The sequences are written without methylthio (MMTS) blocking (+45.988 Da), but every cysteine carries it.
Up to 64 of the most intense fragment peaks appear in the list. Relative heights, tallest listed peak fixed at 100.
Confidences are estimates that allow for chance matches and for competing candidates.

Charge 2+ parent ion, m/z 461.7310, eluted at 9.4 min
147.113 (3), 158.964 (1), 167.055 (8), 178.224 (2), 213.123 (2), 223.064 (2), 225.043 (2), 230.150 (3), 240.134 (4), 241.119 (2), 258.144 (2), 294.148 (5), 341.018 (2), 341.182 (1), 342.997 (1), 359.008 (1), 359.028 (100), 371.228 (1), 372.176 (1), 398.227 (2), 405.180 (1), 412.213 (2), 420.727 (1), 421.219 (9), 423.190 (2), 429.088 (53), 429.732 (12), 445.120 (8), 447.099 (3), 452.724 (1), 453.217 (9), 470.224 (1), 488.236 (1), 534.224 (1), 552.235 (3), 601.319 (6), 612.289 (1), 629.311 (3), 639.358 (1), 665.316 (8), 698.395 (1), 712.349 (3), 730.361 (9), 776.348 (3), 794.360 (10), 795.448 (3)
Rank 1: KEIEEM[Oxidation]K [0.99]
Chemical formula: C38H67N9O15S; Calculated monoisotopic mass: 921.4477 Da; Precursor error: -0.3 ppm; Cleavages seen: 6 of 6; Neutral mass: 921.447 Da; Residues whose order the peaks leave open: none
Fragment matches: 147.113 -> y1; 230.150 -> a2; 240.134 -> b2-H2O; 241.119 -> b2-NH3; 258.144 -> b2; 294.148 -> y2; 371.228 -> b3; 372.176 -> internal EIE; 405.180 -> y3-H2O; 423.190 -> y3; 429.732 -> precursor-CH4SO++; 452.724 -> precursor-H2O++; 453.217 -> precursor-NH3++; 488.236 -> y4-CH4SO; 534.224 -> y4-H2O; 552.235 -> y4; 601.319 -> a5; 612.289 -> b5-NH3; 629.311 -> b5; 665.316 -> y5; 712.349 -> b6-CH4SO; 730.361 -> y6-CH4SO; 776.348 -> b6; 794.360 -> y6

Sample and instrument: Organism: Mus musculus. Anti-FLAG M2 co-immunoprecipitation from nuclear extracts of Tbl1x-3xFlag trophoblast stem cells; on-bead trypsin/LysC digestion; nano RSLC coupled to Orbitrap Fusion Lumos or Q Exactive HF. Sample details: strain: TSGFP trophoblast stem cell line; material: trophoblast stem cells; genotype: Tbl1x-3xFlag overexpression; treatment: PD0325901; dose: 3 µM; extract: anti-FLAG co-immunoprecipitation of nuclear extract, on-bead digest; method: Orbitrap Fusion Lumos. Digested with trypsin. For these spectra the fragmentation method was HCD.